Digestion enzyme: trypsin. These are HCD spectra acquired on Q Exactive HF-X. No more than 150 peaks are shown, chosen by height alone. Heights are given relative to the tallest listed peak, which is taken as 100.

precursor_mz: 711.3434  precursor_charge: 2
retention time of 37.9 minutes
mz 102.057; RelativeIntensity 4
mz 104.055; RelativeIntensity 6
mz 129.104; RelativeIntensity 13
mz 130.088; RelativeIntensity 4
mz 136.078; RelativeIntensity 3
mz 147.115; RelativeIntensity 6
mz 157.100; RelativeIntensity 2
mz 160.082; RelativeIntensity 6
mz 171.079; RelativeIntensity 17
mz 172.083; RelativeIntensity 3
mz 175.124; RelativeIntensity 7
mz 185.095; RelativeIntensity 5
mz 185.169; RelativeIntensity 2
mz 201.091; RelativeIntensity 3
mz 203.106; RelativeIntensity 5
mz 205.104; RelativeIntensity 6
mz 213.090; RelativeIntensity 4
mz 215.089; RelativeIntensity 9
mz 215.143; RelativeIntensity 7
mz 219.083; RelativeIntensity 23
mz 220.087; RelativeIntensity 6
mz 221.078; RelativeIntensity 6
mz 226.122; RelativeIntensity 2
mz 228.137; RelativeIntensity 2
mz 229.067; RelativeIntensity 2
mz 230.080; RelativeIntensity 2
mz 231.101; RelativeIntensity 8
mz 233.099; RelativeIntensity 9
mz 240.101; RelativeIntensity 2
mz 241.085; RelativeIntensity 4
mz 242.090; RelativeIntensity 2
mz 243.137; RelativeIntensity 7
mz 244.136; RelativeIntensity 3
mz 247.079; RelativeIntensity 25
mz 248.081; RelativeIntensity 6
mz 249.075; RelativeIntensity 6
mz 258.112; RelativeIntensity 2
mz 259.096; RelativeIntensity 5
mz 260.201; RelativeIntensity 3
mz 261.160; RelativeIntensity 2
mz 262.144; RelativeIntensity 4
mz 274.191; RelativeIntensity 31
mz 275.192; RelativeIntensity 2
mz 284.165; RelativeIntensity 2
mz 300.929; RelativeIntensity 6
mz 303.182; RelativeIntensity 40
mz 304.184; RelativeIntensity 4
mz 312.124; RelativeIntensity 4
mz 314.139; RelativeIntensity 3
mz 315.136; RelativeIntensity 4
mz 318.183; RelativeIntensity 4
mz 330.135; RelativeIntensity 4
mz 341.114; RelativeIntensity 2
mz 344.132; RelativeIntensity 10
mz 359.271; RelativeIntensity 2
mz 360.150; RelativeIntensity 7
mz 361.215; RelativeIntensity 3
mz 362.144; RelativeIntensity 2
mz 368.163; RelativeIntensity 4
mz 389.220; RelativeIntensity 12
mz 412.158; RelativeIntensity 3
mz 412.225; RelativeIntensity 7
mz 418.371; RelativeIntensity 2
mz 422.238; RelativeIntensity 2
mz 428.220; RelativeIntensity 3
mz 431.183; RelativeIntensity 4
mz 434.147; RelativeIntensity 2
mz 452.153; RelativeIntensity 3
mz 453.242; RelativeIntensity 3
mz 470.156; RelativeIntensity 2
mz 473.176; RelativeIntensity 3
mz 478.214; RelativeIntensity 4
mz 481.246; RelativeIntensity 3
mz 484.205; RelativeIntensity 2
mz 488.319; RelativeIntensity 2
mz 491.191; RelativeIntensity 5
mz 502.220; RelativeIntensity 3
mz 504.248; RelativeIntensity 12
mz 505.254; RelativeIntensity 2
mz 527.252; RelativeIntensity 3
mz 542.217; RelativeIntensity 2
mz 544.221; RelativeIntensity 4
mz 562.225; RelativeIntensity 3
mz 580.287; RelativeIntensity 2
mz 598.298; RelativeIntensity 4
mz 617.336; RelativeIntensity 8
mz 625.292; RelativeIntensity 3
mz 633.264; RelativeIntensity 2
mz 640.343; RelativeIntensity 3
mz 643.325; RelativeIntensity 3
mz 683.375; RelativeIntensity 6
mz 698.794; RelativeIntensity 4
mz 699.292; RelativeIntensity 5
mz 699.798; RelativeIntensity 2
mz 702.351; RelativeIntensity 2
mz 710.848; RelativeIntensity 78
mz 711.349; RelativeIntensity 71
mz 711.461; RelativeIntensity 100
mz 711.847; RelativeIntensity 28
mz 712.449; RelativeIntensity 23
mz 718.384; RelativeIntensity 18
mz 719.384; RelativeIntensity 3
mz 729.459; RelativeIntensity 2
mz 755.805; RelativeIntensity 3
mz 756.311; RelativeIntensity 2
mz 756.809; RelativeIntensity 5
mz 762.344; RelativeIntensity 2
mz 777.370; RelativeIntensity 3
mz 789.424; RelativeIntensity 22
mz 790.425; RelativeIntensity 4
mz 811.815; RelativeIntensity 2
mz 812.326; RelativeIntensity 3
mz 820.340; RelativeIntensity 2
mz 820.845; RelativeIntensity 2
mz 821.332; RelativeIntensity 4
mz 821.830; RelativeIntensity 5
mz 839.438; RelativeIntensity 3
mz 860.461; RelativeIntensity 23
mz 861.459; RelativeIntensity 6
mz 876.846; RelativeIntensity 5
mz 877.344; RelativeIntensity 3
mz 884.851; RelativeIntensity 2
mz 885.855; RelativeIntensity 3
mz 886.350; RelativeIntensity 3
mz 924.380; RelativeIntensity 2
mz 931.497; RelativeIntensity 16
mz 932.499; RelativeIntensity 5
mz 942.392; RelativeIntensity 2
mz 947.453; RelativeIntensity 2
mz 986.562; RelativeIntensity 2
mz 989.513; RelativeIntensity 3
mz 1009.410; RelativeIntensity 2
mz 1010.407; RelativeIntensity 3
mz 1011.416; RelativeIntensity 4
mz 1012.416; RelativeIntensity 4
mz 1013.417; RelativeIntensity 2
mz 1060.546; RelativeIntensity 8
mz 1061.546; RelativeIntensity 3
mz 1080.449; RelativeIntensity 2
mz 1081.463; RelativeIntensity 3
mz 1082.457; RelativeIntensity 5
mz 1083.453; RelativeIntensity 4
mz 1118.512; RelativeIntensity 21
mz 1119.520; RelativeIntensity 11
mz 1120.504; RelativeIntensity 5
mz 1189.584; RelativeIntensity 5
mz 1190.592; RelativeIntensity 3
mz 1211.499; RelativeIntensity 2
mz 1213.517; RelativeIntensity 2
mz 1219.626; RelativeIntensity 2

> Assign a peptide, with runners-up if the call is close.
MTEEAAATLN[Deamidated]DVR
Posterior probability: 99%

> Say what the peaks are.
immonium E = 102.057, immonium M = 104.055, y1 = 175.124, a2 = 205.104, b2-H2O = 215.089, b2 = 233.099, y2 = 274.191, y2 isotope = 275.192, internal EEA-H2O = 312.124, internal EEA = 330.135, b3-H2O = 344.132, b3 = 362.144, y3 = 389.220, internal TEEA = 431.183, b4-H2O = 473.176, b4 = 491.191, y4 = 504.248, y4 isotope = 505.254, b5-H2O = 544.221, b5 = 562.225, y5 = 617.336, b6 = 633.264, y6 = 718.384, y6 isotope = 719.384, y7 = 789.424, y7 isotope = 790.425, y8 = 860.461, y8 isotope = 861.459, y9 = 931.497, y9 isotope = 932.499, y10 = 1060.546, y10 isotope = 1061.546, y11 = 1189.584, y11 isotope = 1190.592

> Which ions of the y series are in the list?
y1, y2, y3, y4, y5, y6, y7, y8, y9, y10 and y11.

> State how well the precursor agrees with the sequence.
Calculation gives m/z 711.3325, hence an error of +15.3 ppm.

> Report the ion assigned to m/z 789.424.
The signal at m/z 789.424 is annotated y7: the last 7 residues (ATLNDVR), charge 1+.